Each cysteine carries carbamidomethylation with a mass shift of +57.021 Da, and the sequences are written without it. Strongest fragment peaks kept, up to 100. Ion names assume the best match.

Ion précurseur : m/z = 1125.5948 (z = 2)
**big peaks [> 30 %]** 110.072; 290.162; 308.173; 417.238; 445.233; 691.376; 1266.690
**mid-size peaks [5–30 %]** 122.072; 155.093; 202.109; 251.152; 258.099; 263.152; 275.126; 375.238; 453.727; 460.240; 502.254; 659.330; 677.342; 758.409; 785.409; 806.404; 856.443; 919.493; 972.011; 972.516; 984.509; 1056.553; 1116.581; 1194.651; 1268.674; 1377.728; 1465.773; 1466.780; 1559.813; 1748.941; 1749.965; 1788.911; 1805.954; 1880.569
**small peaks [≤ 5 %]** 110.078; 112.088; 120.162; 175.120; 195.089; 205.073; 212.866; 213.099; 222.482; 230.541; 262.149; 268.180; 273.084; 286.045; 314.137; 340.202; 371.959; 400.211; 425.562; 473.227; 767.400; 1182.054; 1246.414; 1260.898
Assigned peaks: 691.376: y6; 110.072: immonium H; 308.173: b3; 290.162: b3-18; 1266.690: y11; 417.238: a4; 445.233: b4; 1805.954: y17; 984.509: b10; 275.126: HH internal; 502.254: b5; 1748.941: y16; 1466.780: y13 isotope; 806.404: y7; 1465.773: y13; 1056.553: y9; 1559.813: b15; 972.011: y18^2; 919.493: y8; 1377.728: y12-17; 1194.651: b12; 375.238: y3; 251.152: IH internal; 856.443: b9; 1116.581: precursor-18^2; 785.409: b8; 1788.911: y17-17; 767.400: b8-18; 175.120: y1; 195.089: HG internal; 262.149: y2; 112.088: immonium R-17
Plausible peptides:
* GIHHGPSVAQPIHLDSTQLSR | 0.99
PTMs: none; Formula: C97H156N32O30; Theoretical neutral mass: 2249.1665 Da; Cleavages seen: 13 of 20; Taxon: Homo sapiens; Precursor neutral mass: 2249.175 Da

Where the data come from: Organism: Homo sapiens. Digestion enzyme: trypsin. The method of fragmentation was HCD.